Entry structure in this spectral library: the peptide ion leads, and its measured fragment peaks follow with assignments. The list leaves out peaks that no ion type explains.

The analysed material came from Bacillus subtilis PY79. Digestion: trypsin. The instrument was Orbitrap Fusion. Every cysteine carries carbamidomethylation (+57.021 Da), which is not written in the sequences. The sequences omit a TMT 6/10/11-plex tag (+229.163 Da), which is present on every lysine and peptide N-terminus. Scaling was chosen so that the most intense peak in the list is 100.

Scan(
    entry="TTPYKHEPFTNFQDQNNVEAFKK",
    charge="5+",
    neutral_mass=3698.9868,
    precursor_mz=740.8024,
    peaks=[
    (110.0711, 14, "imm(H)"),
    (120.0808, 17, "imm(F)"),
    (230.1706, 62, "whole tag"),
    (376.2770, 22, "y1"),
    (432.2676, 12, "b2"),
    (880.6064, 9, "y3"),
    (951.6451, 33, "y4"),
    (1049.6434, 50, "b5"),
    (1080.6876, 27, "y5"),
    (1158.7078, 22, "a6"),
    (1179.7550, 12, "y6"),
    (1186.7051, 38, "b6"),
    (1287.7468, 30, "a7"),
    (1293.7971, 33, "y7"),
    (1315.7480, 100, "b7"),
    (1412.8000, 26, "b8")
]
)
ID confidence: 0.99

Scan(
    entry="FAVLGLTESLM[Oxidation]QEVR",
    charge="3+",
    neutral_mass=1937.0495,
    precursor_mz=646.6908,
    peaks=[
    (175.1195, 12, "y1"),
    (203.1033, 5, "internal TE-CO"),
    (230.1710, 9, "whole tag"),
    (231.0984, 5, "internal TE"),
    (274.1885, 15, "y2"),
    (377.2402, 11, "b1"),
    (403.2314, 5, "y3"),
    (420.2823, 5, "a2"),
    (448.2775, 41, "b2"),
    (514.2644, 4, "y4-NH3"),
    (519.3513, 11, "a3"),
    (531.2905, 13, "y4"),
    (547.3464, 73, "b3"),
    (614.3281, 24, "y5-CH4SO"),
    (660.4310, 41, "b4"),
    (678.3268, 15, "y5"),
    (717.4522, 100, "b5"),
    (727.4124, 13, "y6-CH4SO"),
    (791.4108, 5, "y6"),
    (802.5413, 7, "a6"),
    (814.4445, 40, "y7-CH4SO"),
    (830.5369, 20, "b6"),
    (878.4429, 15, "y7"),
    (913.5740, 11, "b7-H2O"),
    (931.5844, 9, "b7"),
    (943.4871, 24, "y8-CH4SO"),
    (1007.4869, 6, "y8"),
    (1042.6169, 3, "b8-H2O"),
    (1044.5344, 19, "y9-CH4SO"),
    (1108.5339, 4, "y9"),
    (1129.6473, 6, "b9-H2O")
]
)
ID confidence: 0.99

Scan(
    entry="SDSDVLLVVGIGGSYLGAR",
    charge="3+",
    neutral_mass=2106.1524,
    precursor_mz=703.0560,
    peaks=[
    (136.0761, 14, "imm(Y)"),
    (175.1195, 9, "y1"),
    (230.1709, 32, "whole tag"),
    (634.2911, 33, "b4"),
    (723.3819, 15, "y7"),
    (733.3596, 66, "b5"),
    (780.4029, 39, "y8"),
    (818.4499, 5, "a6"),
    (846.4443, 100, "b6"),
    (893.4875, 12, "y9"),
    (950.5083, 50, "y10"),
    (959.5280, 54, "b7"),
    (1049.5769, 23, "y11"),
    (1058.5957, 12, "b8"),
    (1148.6462, 6, "y12")
]
)
ID confidence: 0.99

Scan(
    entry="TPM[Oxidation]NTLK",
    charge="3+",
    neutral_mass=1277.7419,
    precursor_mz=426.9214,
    peaks=[
    (230.1705, 74, "whole tag"),
    (287.1921, 8, "y3-NH3++"),
    (303.2236, 12, "a1"),
    (331.2185, 80, "b1"),
    (376.2765, 100, "y1"),
    (400.2768, 45, "a2"),
    (489.3612, 50, "y2"),
    (511.3092, 20, "b3-CH4SO"),
    (575.3079, 17, "b3"),
    (590.4094, 8, "y3"),
    (625.3519, 17, "b4-CH4SO"),
    (689.3510, 7, "b4")
]
)
ID confidence: 0.99

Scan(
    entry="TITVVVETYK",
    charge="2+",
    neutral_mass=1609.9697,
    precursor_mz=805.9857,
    peaks=[
    (230.1707, 100, "whole tag"),
    (303.2238, 9, "a1"),
    (331.2188, 26, "b1"),
    (376.2767, 32, "y1"),
    (416.3081, 6, "a2"),
    (444.3033, 15, "b2"),
    (527.3407, 7, "b3-H2O"),
    (539.3405, 11, "y2"),
    (545.3513, 30, "b3"),
    (616.4248, 8, "a4"),
    (626.4092, 9, "b4-H2O"),
    (640.3886, 15, "y3"),
    (644.4200, 27, "b4"),
    (743.4884, 25, "b5"),
    (769.4314, 13, "y4"),
    (842.5569, 11, "b6"),
    (868.4993, 16, "y5"),
    (967.5677, 12, "y6"),
    (971.5988, 12, "b7"),
    (1167.6837, 7, "y8")
]
)
ID confidence: 0.90